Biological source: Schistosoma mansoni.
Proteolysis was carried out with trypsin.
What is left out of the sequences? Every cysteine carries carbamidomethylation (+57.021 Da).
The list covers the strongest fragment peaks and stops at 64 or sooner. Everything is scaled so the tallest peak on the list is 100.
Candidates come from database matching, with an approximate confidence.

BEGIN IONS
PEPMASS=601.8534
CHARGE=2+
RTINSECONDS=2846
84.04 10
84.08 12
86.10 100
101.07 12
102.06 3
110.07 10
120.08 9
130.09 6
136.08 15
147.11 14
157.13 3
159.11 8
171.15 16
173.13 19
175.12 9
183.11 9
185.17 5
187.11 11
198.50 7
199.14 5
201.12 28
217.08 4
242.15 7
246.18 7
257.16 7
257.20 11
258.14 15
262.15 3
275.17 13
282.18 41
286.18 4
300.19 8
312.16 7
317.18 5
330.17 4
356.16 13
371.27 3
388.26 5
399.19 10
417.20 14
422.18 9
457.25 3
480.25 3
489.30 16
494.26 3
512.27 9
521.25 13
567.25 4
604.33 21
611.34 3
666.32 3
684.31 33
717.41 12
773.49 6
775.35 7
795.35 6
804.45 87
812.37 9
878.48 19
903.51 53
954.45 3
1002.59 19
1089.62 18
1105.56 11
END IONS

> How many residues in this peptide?
The peptide has 11 residues.

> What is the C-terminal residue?
K = lysine.

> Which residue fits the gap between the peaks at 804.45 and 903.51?
Delta = 99.06; match: valine (V) (residue mass 99.07).

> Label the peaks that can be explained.
y1+ +K (147.11), y2+ +Q (275.17), y3+ +I (388.26), y4+ +T (489.30), y5+ +D (604.33), y6+ +I (717.41), y7+ +S (804.45), y8+ +V (903.51), y9+ +V (1002.59), y10+ +S (1089.62), b2+ +IS (201.12), b3+ +V (300.19), y1-NH3+ (130.09), y2-H2O+ (257.16), y2-NH3+ (258.14), b2-H2O+ (183.11), b3-H2O+ (282.18), a2+ (173.13), int SV-CO (159.11), int VV-CO (171.15), int SV (187.11), int VV (199.14), int DT (217.08), int IQ (242.15), int SVV (286.18), int IDT-H2O (312.16), int IDT (330.17), int SIDT (417.20), imm Q-NH3 (84.04), imm K-NH3 (84.08), imm L/I (86.10), imm Q (101.07)

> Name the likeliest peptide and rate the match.
ISVVSIDTIQK
Confidence: firm, 99%
Also possible: none in contention